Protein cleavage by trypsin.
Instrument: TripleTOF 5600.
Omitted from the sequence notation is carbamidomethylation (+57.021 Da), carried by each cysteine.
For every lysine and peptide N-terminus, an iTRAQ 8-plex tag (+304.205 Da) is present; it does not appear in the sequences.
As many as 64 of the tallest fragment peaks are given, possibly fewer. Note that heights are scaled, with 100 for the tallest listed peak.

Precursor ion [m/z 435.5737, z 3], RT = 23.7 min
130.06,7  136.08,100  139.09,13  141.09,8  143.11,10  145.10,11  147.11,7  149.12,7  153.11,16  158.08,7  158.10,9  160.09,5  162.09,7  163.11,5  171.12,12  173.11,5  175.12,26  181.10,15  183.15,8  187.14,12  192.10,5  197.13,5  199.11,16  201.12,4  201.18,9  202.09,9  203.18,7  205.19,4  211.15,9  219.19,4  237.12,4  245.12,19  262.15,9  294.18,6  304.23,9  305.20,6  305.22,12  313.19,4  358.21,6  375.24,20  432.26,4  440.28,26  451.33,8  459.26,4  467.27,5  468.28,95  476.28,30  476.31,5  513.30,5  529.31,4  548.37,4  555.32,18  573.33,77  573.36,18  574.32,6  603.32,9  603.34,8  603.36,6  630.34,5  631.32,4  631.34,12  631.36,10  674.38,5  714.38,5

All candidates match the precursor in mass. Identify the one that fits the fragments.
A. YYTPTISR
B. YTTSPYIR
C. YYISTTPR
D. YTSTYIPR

A.

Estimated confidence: 99%
Ion assignments:
  175.12 y(1)
  262.15 y(2)
  375.24 y(3)
  476.28 y(4)
  573.33 y(5)
  674.38 y(6)
  468.28 b(1)
  631.34 b(2)
  245.12 y(2)-17
  358.21 y(3)-17
  459.26 y(4)-17
  555.32 y(5)-18
  714.38 b(3)-18
  440.28 a(1)
  603.34 a(2)
  181.10 TP-18 internal
  199.11 TP internal
  201.12 IS internal
  136.08 imm Y
  305.22 cleaved tag